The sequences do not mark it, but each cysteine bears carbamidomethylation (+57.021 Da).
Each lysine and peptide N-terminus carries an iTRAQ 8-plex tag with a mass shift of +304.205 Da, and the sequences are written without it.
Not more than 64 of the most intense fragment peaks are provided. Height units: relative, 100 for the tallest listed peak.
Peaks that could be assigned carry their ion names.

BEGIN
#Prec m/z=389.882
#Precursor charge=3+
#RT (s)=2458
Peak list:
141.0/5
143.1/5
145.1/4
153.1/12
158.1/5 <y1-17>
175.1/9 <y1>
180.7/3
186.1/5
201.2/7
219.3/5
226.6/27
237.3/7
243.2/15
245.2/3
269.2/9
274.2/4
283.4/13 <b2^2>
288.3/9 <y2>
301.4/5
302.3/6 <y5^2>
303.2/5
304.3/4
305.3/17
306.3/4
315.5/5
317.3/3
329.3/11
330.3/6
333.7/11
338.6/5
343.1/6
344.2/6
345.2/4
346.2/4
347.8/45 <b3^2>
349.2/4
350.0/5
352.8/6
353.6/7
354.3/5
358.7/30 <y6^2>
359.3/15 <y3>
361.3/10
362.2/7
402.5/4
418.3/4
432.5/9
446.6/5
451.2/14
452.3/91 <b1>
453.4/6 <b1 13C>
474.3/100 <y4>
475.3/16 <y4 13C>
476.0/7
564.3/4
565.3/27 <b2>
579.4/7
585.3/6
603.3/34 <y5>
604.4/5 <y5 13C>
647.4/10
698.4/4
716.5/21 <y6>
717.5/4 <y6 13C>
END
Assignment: M[+15.9949]IEDAIR [99%]
Mods: oxidation on M1
Elemental formula: C42[13C]7H86N13[15N]O16S
Monoisotopic mass: 1166.6272 Da
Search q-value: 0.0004
Stretches of unproven order: none

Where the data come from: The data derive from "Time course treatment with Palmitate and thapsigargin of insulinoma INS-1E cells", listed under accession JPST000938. Sample species: Rattus rattus. Proteins were cut into peptides with trypsin. Instrument: LTQ Orbitrap Velos, CID. Fragment m/z values are accurate only to about 0.5.